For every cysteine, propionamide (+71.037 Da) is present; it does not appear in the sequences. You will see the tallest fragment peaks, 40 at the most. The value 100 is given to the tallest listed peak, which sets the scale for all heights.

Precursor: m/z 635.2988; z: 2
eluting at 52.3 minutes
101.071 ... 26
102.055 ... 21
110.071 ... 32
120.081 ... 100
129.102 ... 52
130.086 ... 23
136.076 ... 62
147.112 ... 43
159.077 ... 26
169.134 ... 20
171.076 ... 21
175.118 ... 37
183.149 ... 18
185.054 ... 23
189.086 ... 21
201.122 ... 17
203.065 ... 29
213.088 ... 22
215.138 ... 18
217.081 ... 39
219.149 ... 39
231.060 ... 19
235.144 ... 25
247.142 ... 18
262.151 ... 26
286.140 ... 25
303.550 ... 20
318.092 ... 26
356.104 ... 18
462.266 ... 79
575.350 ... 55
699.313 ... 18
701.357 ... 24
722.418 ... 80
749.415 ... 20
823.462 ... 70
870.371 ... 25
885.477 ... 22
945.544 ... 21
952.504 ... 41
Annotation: imm E 102.055, imm F 120.081, y1 175.118, b2-H2O 185.054, TV internal 201.122, b2 203.065, IT internal 215.138, N(deam)D internal 231.060, y2 262.151, b3 318.092, y4 462.266, y5 575.350, y6 722.418, y7 823.462, y8 952.504
ID: SN(deam)DETFITVSR, confident, 99%
Error: -4.3 ppm; Backbone bonds with an ion: 8 of 10; Protein match: Epoxide hydrolase 2 (EPHX2, F6QS88); Species: Bos taurus; Residues whose order the peaks leave open: S1-N2, T8-V9

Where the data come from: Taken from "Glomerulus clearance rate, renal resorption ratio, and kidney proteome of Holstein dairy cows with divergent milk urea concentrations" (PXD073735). The sample originates from Bos taurus. The sample: strain: German Holstein; material: kidney cortex and medulla; medium: total mixed ration, 15% crude protein. Proteins were proteolysed with trypsin. Recorded on Q Exactive HF.